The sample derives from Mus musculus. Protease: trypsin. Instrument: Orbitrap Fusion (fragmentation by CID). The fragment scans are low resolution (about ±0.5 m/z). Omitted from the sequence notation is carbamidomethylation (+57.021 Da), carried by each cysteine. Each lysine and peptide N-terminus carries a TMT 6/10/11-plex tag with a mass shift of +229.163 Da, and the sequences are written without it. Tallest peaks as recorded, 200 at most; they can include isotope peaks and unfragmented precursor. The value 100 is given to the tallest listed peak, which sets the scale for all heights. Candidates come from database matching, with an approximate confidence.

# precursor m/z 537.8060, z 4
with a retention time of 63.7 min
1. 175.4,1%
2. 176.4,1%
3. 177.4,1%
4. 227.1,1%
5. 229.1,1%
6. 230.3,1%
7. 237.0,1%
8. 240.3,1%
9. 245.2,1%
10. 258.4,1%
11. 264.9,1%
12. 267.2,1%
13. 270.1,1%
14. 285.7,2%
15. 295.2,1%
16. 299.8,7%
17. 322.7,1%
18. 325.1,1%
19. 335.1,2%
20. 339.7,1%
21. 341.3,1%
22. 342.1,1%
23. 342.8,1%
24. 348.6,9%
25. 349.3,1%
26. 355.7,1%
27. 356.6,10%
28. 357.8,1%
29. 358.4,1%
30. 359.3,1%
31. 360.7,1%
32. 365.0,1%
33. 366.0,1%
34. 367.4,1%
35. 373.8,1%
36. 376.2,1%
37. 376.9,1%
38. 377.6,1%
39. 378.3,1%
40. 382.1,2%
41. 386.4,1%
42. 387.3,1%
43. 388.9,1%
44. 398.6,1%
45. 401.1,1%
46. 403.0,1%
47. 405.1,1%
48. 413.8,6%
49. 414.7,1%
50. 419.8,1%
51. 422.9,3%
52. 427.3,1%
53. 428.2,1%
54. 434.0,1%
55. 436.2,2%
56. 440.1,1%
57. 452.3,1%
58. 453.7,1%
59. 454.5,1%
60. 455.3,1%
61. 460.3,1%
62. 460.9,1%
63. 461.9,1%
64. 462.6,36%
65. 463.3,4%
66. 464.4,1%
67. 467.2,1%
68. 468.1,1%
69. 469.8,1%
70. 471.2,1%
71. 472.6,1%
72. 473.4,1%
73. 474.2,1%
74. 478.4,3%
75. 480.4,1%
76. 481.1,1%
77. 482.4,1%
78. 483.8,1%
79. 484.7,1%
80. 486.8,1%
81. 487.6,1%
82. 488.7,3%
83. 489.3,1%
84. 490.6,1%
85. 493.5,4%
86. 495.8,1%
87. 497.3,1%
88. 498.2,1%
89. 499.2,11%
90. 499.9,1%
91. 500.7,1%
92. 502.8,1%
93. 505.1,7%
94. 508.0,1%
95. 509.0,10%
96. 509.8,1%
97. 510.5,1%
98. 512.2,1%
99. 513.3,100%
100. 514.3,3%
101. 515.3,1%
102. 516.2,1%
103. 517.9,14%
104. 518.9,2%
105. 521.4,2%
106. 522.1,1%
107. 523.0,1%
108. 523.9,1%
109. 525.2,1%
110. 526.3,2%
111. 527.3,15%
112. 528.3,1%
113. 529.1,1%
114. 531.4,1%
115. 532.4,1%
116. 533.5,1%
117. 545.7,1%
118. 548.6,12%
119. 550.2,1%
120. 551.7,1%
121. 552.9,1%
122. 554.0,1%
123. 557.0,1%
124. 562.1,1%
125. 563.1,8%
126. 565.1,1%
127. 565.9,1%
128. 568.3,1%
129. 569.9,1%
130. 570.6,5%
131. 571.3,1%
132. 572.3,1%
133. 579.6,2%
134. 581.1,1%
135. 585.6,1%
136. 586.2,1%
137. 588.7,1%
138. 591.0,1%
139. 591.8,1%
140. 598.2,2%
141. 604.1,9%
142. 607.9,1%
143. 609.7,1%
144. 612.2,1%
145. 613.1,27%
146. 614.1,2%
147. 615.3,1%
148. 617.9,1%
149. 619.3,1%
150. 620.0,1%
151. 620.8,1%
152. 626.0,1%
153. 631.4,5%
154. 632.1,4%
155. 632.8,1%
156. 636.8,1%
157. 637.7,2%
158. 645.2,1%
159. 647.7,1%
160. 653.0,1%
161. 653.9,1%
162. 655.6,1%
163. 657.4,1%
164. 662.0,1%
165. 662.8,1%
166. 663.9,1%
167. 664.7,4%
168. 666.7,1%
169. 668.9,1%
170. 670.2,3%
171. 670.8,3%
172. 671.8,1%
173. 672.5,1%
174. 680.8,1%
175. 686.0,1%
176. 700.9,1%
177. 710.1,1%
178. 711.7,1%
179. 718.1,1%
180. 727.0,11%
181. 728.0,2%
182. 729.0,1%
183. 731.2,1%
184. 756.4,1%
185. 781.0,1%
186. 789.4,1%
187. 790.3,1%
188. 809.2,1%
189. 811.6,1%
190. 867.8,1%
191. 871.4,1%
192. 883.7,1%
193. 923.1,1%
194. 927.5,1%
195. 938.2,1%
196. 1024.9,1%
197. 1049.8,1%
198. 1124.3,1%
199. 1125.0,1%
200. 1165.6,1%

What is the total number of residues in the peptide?
12 residues.

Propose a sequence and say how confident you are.
ERT[Phospho]LDEAPKPPK
ID confidence: 0.99

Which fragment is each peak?
y3^2 285.7, b3-H3PO4^2 299.8, b3^2 348.6, b4-H3PO4^2 356.6, b5-H3PO4^2 413.8, b5^2 462.6, b6-H3PO4^2 478.4, precursor-H3PO4^4 513.3, b6^2 or b9^3 527.3, y6^2 548.6, b7^2 563.1, y3 570.6, y7-H2O^2 604.1, y7^2 613.1, y8^2 670.8, y9^2 727.0

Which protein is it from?
Misshapen-like kinase 1 (Mink1, Q9JM52), residues 783 to 794.

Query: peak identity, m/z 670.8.
The signal at m/z 670.8 is annotated y8^2: the last 8 residues (DEAPKPPK), charge 2+.

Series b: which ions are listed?
b3, b5 and b7.

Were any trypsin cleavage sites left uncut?
1 left uncut: after R2.